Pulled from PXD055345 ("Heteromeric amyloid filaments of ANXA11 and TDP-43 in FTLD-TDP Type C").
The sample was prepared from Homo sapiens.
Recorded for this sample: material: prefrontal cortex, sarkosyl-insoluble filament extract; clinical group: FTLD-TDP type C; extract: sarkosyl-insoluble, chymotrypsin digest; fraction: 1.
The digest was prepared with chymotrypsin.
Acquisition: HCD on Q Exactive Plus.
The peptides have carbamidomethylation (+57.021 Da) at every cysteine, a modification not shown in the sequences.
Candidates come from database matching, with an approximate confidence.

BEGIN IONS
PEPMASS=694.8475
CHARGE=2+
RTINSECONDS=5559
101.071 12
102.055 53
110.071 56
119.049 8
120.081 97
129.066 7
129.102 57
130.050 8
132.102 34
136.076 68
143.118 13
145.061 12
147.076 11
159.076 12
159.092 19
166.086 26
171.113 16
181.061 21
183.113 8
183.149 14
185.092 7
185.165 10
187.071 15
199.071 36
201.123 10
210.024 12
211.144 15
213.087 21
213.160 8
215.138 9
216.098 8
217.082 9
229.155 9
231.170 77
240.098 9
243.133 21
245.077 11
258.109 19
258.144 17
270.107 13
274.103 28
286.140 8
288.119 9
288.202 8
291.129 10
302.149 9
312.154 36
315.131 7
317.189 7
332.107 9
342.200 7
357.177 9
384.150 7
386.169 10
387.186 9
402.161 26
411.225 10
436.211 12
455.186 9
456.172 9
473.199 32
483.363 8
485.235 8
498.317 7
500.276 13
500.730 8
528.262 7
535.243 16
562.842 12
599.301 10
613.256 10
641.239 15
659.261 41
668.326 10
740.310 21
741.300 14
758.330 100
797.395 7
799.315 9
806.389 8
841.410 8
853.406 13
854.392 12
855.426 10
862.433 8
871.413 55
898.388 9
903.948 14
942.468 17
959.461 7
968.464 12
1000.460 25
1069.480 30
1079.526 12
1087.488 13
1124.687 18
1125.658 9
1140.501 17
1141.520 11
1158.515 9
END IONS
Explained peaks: 101.071 -> Q immonium; 102.055 -> E immonium; 132.102 -> y1; 145.061 -> b2; 213.160 -> y2-18; 231.170 -> y2; 240.098 -> internal-AGE-18; 258.109 -> internal-AGE; 258.144 -> internal-SAV; 270.107 -> internal-ESA-18; 274.103 -> b3; 286.140 -> internal-GEV; 288.119 -> internal-ESA; 315.131 -> internal-GEQ; 342.200 -> internal-EVL; 357.177 -> internal-AGEV; 384.150 -> b4-18; 386.169 -> internal-GEQA; 387.186 -> internal-ESAV; 402.161 -> b4; 455.186 -> b5-18; 456.172 -> b5-17; 473.199 -> b5; 500.276 -> y5-18; 659.261 -> b7; 741.300 -> b8-17; 758.330 -> b8; 853.406 -> b9-18; 854.392 -> b9-17; 871.413 -> b9; 1000.460 -> b10; 1069.480 -> b11-18; 1087.488 -> b11; 1158.515 -> b12
Putative IDs: {"SGEQAGEVLESAVL": "99%"}
Elemental formula: C58H97N15O24 | Calculated monoisotopic mass: 1387.6831 Da | Intensity explained: 42% | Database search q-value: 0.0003 | From protein: Peroxisomal acyl-coenzyme A oxidase 3 (ACOX3, O15254) | Position in protein: 614-627 | Taxon: Homo sapiens | Measured neutral mass: 1387.680 Da